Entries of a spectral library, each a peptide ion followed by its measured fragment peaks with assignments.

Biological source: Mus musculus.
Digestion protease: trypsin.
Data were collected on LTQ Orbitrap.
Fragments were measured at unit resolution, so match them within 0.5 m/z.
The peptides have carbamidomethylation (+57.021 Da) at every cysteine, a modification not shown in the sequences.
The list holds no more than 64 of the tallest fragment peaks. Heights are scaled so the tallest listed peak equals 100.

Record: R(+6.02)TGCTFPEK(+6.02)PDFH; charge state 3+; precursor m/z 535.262
156.17|2.3 <y(1)+>
268.46|2.0
285.20|11.7 <y(2)-H2O+>
303.18|24.4 <y(2)+>
304.30|2.4
351.35|2.3
356.38|2.2
361.24|1.6
421.31|2.2
428.04|1.8
429.22|2.7
437.70|1.7
438.43|17.7 <y(7)++>
469.92|2.0
470.61|3.5
481.33|3.1 <b(4)+>
494.42|1.9
498.74|2.9
502.73|1.7
503.43|4.1
504.52|2.5
511.54|2.3
512.66|3.9
513.57|2.5
514.73|1.9
515.41|5.2 <y(4)+>
516.52|4.4
517.35|4.6
519.45|2.1
520.23|3.4
520.89|3.7
522.81|8.4
523.57|6.2
524.77|1.7
526.02|27.5
526.97|2.7
564.33|6.0 <b(5)-H2O+>
565.42|2.1
571.61|1.6
573.44|7.9
582.39|13.4 <b(5)+>
583.32|2.8 <b(5)+ isotope>
612.09|2.4
642.58|4.7
649.72|3.6
650.81|13.8
651.59|100.0 <b(11)++>
685.50|1.6
695.76|1.8
696.86|3.3
697.56|1.7
699.59|4.9
701.48|3.7
711.23|2.6
720.47|6.8
724.86|3.9
725.58|2.6
728.48|1.6
729.44|32.2 <b(6)+>
730.50|5.7 <b(6)+ isotope>
875.51|21.2 <y(7)+>
876.50|5.0 <y(7)+ isotope>
955.60|7.7 <b(8)+>
956.77|2.6 <b(8)+ isotope>
Est. probability: 99%